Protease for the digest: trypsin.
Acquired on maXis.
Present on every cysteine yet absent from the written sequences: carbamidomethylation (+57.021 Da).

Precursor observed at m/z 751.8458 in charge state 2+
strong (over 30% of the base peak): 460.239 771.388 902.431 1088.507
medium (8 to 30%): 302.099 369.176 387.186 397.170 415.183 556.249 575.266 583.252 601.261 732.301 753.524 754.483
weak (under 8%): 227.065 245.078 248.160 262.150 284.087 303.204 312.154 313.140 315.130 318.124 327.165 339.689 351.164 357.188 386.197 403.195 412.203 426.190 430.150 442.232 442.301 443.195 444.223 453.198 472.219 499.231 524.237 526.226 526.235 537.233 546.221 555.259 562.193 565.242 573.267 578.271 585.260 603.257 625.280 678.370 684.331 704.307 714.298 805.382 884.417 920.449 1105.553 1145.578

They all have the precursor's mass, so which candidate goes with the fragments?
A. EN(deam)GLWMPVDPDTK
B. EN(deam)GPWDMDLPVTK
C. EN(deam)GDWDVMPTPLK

Answer: A (EN(deam)GLWMPVDPDTK).

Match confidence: very strong
Assignments: y2 +TK = 248.160 | y4 +PD = 460.239 | y5 +D = 575.266 | y7 +PV = 771.388 | y7^2 = 386.197 | y8 +M = 902.431 | y9 +W = 1088.507 | b2 +EN(deam) = 245.078 | b3 +G = 302.099 | b4 +L = 415.183 | b5 +W = 601.261 | b6 +M = 732.301 | y4-18 = 442.232 | y8-18 = 884.417 | b2-18 = 227.065 | b3-18 = 284.087 | b4-18 = 397.170 | b5-18 = 583.252 | b6-18 = 714.298 | a4 = 387.186 | a5 = 573.267 | a6 = 704.307 | internal PVD = 312.154 | internal WM = 318.124 | internal MPVD = 443.195 | internal N(deam)GLW = 472.219 | internal PVDPD = 524.237 | internal PVDPDT = 625.280